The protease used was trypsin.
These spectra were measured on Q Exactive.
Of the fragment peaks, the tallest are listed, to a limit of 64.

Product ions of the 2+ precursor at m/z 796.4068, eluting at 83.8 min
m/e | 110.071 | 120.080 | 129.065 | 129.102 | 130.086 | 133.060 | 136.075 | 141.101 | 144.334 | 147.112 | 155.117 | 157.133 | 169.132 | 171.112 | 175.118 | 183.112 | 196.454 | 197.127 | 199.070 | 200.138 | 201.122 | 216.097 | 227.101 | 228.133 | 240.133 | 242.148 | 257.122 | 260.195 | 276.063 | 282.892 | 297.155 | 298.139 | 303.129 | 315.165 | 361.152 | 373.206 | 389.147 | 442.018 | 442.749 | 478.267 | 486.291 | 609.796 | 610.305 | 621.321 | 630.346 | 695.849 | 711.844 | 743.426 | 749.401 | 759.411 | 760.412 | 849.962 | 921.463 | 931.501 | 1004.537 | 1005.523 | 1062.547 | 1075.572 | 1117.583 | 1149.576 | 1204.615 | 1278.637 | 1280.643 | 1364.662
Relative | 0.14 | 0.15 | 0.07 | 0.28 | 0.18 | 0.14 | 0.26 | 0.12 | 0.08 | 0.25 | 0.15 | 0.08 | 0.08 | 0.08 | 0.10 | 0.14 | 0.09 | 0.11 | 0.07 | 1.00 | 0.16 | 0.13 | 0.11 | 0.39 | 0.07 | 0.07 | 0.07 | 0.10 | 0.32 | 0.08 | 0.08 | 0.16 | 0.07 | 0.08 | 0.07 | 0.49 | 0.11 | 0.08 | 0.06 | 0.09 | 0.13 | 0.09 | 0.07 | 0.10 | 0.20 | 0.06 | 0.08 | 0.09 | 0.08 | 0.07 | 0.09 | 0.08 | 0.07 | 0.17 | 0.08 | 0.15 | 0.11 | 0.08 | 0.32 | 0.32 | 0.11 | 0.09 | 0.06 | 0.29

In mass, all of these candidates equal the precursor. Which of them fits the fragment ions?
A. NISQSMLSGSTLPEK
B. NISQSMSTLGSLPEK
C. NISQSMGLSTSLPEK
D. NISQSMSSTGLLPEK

Selected: B, NISQSMSTLGSLPEK.

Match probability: 99%
Peaks accounted for:
  129.102 y1-H2O
  130.086 y1-NH3
  147.112 y1
  171.112 internal LG
  183.112 internal IS-H2O
  200.138 a2
  201.122 internal IS
  216.097 internal SQ
  227.101 internal PE
  228.133 b2
  297.155 b3-H2O
  298.139 b3-NH3
  303.129 internal SQS
  315.165 b3
  373.206 y3
  486.291 y4
  630.346 y6
  743.426 y7
  931.501 y9
  1062.547 y10
  1149.576 y11
  1364.662 y13